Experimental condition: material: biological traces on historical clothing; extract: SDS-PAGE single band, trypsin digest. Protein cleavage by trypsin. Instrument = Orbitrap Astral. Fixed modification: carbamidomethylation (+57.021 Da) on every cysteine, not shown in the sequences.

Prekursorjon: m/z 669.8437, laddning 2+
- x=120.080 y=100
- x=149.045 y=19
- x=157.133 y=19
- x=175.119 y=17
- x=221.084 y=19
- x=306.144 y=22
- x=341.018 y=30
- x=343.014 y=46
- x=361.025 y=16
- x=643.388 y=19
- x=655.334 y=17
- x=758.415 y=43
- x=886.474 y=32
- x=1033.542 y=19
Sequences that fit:
1. TGFFQDIQLNR	almost certain
Modifications: none | Molecular formula: C60H91N17O18 | Precursor mass error: +0.0 ppm | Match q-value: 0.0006 | Measured neutral mass: 1337.673 Da
Assigned peaks: 120.080 -> immonium F | 175.119 -> y_1 | 306.144 -> b_3 | 643.388 -> y_5 | 758.415 -> y_6 | 886.474 -> y_7 | 1033.542 -> y_8